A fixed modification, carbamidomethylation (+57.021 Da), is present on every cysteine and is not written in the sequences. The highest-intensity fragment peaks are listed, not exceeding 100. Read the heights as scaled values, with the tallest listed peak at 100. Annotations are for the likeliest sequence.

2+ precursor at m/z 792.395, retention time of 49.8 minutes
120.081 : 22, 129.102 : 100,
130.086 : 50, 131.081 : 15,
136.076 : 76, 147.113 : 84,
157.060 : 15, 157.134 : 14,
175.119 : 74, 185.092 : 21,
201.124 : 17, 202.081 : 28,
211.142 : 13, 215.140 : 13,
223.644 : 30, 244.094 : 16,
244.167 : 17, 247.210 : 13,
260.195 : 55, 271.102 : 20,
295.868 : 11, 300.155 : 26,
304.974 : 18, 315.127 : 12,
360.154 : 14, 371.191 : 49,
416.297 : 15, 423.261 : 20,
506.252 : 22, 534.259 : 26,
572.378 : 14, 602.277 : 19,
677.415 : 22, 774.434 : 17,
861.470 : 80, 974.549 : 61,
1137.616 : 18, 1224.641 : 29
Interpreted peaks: {"y1": 147.113, "y2": 260.195, "y5": 572.378, "y7": 774.434, "y8": 861.470, "y9": 974.549, "y10": 1137.616, "y11": 1224.641, "b4": 360.154, "y1-H2O": 129.102, "y1-NH3": 130.086, "a2": 131.081, "int IS": 201.124, "int NS": 202.081, "Imm-Y": 136.076}
Potential peptides: {"SANSSYISSDVNVIK": "confident"}
PTMs: none
Chemical formula: C67H110N18O26
Bonds covered: 8 of 14
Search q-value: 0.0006
Source protein: Ankyrin repeat domain 12 (Ankrd12, G5E893)
Measured neutral mass: 1582.775 Da
Order not shown by the fragments: S1-S4, S9-D10, V11-V13

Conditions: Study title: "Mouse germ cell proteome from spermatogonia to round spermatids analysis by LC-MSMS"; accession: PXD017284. The sample under study is from Mus musculus. Conditions of this sample: material: male germ cells; fraction: fraction 2. The protease used was trypsin. Instrument = Q Exactive HF; fragmentation = HCD.